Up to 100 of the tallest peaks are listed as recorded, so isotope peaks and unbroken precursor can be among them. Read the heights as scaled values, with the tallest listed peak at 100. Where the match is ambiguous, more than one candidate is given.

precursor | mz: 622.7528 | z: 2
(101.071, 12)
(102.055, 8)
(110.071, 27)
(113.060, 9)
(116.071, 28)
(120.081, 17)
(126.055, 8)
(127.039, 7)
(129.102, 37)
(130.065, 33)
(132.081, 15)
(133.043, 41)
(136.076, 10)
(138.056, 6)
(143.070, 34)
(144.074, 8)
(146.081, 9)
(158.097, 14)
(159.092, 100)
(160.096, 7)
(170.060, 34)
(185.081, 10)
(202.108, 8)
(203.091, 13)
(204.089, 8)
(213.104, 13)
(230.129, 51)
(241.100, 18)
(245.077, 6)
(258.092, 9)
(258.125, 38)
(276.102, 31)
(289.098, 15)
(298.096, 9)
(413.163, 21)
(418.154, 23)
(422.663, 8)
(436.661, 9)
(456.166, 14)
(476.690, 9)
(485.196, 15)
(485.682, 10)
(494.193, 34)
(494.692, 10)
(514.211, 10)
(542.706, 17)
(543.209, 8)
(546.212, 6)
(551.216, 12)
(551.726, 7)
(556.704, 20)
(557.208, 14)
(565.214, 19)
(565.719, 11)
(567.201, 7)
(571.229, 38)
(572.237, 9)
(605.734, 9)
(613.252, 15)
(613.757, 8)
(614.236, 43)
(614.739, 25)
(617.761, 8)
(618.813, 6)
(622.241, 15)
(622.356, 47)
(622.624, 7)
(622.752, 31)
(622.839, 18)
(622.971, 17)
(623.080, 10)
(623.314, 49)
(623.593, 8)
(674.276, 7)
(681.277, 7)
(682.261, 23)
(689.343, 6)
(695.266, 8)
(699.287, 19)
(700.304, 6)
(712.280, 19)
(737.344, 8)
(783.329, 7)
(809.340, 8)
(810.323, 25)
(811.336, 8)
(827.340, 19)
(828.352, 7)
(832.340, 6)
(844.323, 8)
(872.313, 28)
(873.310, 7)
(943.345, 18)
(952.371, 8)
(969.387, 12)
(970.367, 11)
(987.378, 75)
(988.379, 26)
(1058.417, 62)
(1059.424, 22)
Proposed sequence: WAC(cam)QQGTHC(cam)P
Conf.: 99%
Mods: carbamidomethylation on C3 and carbamidomethylation on C9
Theoretical neutral mass: 1243.4863 Da
Precursor mass error: +3.8 ppm
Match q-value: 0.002
Taxon: Homo sapiens
Order taken from the database: none
Fragment matches: y1 at 116.071, y2 at 276.102, y3 at 413.163, y4 at 514.211, y5 at 571.229, y6 at 699.287, y7 at 827.340, y8 at 987.378, y8^2+ at 494.193, y9 at 1058.417, b2 at 258.125, b3 at 418.154, b4 at 546.212, b5 at 674.276, b7 at 832.340, b8 at 969.387, b8^2+ at 485.196, b9^2+ at 565.214, y2-H2O at 258.092, y6-H2O at 681.277, y6-NH3 at 682.261, y7-H2O at 809.340, y7-NH3 at 810.323, y8-NH3 at 970.367, y8-NH3^2+ at 485.682, b8-NH3 at 952.371, b8-NH3^2+ at 476.690, b9-NH3^2+ at 556.704, a2 at 230.129, parent-NH3^2+ at 614.236, parent^2+ at 622.752, int. C(cam)Q at 289.098, int. HC(cam) at 298.096, int. GTHC(cam) at 456.166, immonium Q at 101.071, immonium H at 110.071, immonium C(cam) at 133.043, immonium W at 159.092, immonium W isotope at 160.096, y8^2+ isotope at 494.692, b9-NH3^2+ isotope at 557.208, b9^2+ isotope at 565.719, y5 isotope at 572.237, parent-NH3^2+ isotope at 614.739, y8 isotope at 988.379, y9 isotope at 1059.424

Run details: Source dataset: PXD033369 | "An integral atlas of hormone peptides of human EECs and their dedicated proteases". Organism(s): Homo sapiens. Recorded for this sample: genotype: wild type. The peptides were not produced by a protease digestion step. Instrument | Orbitrap Exploris 480.